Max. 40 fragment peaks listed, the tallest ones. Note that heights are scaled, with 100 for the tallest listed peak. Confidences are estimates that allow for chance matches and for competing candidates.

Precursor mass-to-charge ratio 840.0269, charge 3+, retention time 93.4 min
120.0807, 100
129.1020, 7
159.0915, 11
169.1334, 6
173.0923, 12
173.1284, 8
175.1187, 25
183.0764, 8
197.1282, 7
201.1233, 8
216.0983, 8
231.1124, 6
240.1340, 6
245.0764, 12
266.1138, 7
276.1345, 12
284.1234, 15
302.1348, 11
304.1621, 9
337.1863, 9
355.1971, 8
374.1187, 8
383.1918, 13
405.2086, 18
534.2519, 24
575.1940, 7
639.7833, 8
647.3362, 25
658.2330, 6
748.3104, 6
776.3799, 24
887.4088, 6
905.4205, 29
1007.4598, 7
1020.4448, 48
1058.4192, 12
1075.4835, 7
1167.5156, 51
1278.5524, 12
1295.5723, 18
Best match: EATVSQDEDTFQFDEELETER
Probability correct: 99%
Modifications: none; Formula: C105H156N26O46; Monoisotopic mass: 2517.0667 Da; Error: -3.1 ppm; Share of listed intensity explained: 84%; Cleavages seen: 11 of 20; Protein: HTH La-type RNA-binding domain-containing protein (AXG93_3932s1120, A0A176VHF9); Location: 816-836; Protein's organism: Marchantia polymorpha
Marked peaks: 120.0807: F immonium | 173.0923: a2 | 173.1284: TV-CO internal | 175.1187: y1 | 183.0764: b2-H2O | 201.1233: TV internal | 216.0983: SQ internal | 245.0764: DE internal | 276.1345: FQ internal | 284.1234: b3-H2O | 302.1348: b3 | 304.1621: y2 | 374.1187: DEE internal | 383.1918: b4-H2O | 405.2086: y3 | 534.2519: y4 | 639.7833: y10-NH3(2+) | 647.3362: y5 | 776.3799: y6 | 887.4088: y7-H2O | 905.4205: y7 | 1020.4448: y8 | 1058.4192: b10-H2O | 1167.5156: y9 | 1278.5524: y10-NH3 | 1295.5723: y10

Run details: The sample is from Marchantia polymorpha. The sample was digested using trypsin. Which instrument and fragmentation? Orbitrap Exploris 480 and HCD.